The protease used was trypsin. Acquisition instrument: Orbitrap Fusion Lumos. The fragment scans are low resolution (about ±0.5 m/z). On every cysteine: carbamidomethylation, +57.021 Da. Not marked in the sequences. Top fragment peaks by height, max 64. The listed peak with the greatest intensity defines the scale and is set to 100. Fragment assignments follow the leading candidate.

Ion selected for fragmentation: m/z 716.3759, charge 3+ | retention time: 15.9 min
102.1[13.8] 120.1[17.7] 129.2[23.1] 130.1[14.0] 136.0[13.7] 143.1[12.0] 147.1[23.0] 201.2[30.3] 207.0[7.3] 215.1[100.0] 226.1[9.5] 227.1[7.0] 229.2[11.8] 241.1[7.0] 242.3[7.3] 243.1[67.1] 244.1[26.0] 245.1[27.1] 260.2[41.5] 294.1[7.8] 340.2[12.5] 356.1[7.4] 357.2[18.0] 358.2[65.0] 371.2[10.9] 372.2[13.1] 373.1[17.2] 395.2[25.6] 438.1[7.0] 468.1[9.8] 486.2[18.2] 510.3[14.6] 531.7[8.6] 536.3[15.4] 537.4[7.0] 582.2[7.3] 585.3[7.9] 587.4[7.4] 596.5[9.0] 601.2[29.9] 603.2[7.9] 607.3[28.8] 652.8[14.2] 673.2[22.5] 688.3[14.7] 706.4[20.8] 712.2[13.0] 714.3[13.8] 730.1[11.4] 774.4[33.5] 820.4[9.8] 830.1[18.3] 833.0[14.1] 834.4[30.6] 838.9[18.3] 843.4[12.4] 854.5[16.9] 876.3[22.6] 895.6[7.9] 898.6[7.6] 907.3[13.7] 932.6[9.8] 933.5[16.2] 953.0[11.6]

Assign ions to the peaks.
mz,ion
120.1,immonium F
147.1,y1
215.1,a2
242.3,y2-H2O
243.1,b2
260.2,y2
340.2,b3-H2O
358.2,b3
371.2,y3-H2O
372.2,y3-NH3
531.7,y9^2
536.3,y4
537.4,y4 13C
582.2,b5-H2O
587.4,y10-H2O^2
596.5,y10^2
607.3,y5
652.8,y11^2
688.3,y6-H2O
706.4,y6
714.3,b6
774.4,y13^2
834.4,y7
838.9,y14^2
843.4,b7
895.6,y15^2
933.5,y8
953.0,y16^2

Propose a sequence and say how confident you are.
IEDLENEIEEVKVAFEIK (confidence 99%)

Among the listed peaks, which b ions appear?
b2, b3, b6 and b7.

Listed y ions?
y1, y2, y4, y5, y6, y7, y8, y9, y10, y11, y13, y14, y15 and y16.

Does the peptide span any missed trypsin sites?
Yes, 1: after K12.

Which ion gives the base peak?
You are looking at a2 at m/z 215.1, which corresponds to the first 2 residues (IE), charge 1+, minus CO.